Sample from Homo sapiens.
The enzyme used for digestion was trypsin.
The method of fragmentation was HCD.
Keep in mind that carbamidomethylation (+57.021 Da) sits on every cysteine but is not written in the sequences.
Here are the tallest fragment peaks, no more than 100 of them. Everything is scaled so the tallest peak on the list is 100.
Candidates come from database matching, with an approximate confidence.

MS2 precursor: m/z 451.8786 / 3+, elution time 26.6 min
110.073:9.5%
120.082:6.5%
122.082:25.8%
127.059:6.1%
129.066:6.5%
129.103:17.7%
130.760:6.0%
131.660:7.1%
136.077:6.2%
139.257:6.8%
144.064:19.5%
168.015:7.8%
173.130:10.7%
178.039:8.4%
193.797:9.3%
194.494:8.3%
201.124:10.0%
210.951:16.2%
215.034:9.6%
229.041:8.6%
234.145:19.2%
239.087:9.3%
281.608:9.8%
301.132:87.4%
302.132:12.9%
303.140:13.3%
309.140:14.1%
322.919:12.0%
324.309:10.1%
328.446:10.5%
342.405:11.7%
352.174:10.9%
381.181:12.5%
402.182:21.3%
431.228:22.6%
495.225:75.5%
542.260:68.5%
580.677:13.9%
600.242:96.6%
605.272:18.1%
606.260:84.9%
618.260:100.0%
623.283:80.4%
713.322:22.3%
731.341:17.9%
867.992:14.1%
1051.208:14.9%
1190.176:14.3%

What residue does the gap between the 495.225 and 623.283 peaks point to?
Delta = 128.058; match: glutamine (Q) (residue mass 128.059).

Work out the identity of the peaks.
y2 at 234.145, y3 at 381.181, y4 at 495.225, y5 at 623.283, b2 at 301.132, b3 at 402.182, b5 at 618.260, b6 at 731.341, y1-H2O at 129.103, y4-CH4SO at 431.228, y5-H2O at 605.272, y5-NH3 at 606.260, y5-H2O^2 at 303.140, b5-H2O at 600.242, b6-H2O at 713.322, internal SL-CO at 173.130, internal SL at 201.124, imm. H at 110.073, imm. Y at 136.077

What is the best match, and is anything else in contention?
1. YHTESLQNM[Oxidation]SK [99%]

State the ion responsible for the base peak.
The signal at m/z 618.260 corresponds to b5, namely the first 5 residues (YHTES), charge 1+.

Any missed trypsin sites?
Missed sites: 0.